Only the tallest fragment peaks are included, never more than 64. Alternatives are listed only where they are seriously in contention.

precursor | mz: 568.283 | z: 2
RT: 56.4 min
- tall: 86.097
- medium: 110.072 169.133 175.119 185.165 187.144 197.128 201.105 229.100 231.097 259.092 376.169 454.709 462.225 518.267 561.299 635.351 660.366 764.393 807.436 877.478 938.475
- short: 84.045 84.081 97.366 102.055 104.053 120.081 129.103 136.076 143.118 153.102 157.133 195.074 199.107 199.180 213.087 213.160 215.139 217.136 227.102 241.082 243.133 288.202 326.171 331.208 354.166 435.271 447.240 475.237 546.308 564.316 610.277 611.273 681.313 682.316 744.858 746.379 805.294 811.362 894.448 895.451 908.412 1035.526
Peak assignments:
175.12,y1 +R
288.20,y2 +L
435.27,y3 +F
564.32,y4 +E
635.35,y5 +A
764.39,y6 +E
877.48,y7 +I
259.09,b2 +EE
546.31,y4-H2O
746.38,y6-H2O
241.08,b2-H2O
354.17,b3-H2O
102.06,a1
231.10,a2
84.05,imm. E-H2O
86.10,imm. L/I
120.08,imm. F
Peptide candidates:
1) EEIEAEFLR | 0.99
Mods: none
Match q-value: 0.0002
Species: Paracoccus denitrificans
Neutral mass: 1134.551 Da
Order not fixed by the main ion series: none

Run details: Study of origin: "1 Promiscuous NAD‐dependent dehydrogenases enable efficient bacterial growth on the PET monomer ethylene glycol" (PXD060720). The origin of the sample is Paracoccus denitrificans SD1. For digestion, trypsin was used. Which instrument and fragmentation? Orbitrap Exploris 480 and HCD.